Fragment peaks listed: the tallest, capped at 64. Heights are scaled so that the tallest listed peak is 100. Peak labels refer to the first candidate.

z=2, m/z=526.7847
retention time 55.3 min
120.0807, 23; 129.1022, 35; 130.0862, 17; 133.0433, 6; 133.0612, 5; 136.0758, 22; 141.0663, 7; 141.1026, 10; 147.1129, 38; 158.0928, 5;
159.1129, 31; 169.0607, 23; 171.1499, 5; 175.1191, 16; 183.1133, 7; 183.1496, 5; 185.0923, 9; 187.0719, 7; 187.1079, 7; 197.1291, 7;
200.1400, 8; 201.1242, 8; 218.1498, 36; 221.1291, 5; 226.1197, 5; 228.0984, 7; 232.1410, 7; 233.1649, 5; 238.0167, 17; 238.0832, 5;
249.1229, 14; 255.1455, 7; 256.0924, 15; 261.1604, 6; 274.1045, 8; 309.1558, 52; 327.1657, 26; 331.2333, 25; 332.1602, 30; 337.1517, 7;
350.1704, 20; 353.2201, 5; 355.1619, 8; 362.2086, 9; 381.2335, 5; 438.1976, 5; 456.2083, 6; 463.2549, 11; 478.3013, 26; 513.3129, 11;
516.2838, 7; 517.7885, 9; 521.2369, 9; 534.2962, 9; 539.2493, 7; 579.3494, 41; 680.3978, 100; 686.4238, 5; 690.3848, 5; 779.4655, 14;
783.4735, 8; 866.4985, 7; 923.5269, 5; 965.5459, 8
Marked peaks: 147.11 y1, 218.15 y2, 331.23 y3, 478.30 y4, 579.35 y5, 680.40 y6, 779.47 y7, 866.50 y8, 923.53 y9, 187.07 b2, 274.10 b3, 129.10 y1-H2O, 130.09 y1-NH3, 200.14 y2-H2O, 201.12 y2-NH3, 381.23 y7-H2O^2, 169.06 b2-H2O, 256.09 b3-H2O, 355.16 b4-H2O, 456.21 b5-H2O, 159.11 int. SV-CO, 187.11 int. SV, 221.13 int. TF-CO, 233.16 int. FL-CO, 249.12 int. TF, 261.16 int. FL, 332.16 int. TTF-H2O, 350.17 int. TTF, 362.21 int. TFL, 463.25 int. TTFL, 120.08 immonium F
Candidate: Q[Deamidated]GSVTTFLAK - 99%
Chemical formula: C47H77N11O16
Calculated monoisotopic mass: 1051.5550 Da
Mass error: -0.1 ppm
From protein: Fibulin-2 (FBLN2, P98095)
Protein's organism: Homo sapiens
Neutral mass: 1051.555 Da
Stretches of unproven order: none

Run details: organism=Homo sapiens. Sample conditions: clinical group: histologically normal; time: adult; material: ovary; extract: SDS-PAGE gel protein fractionation; method: gel fractionation, LTQ Orbitrap Elite; fraction: 01. The digesting enzyme was trypsin. The technique used to fragment the peptides was HCD.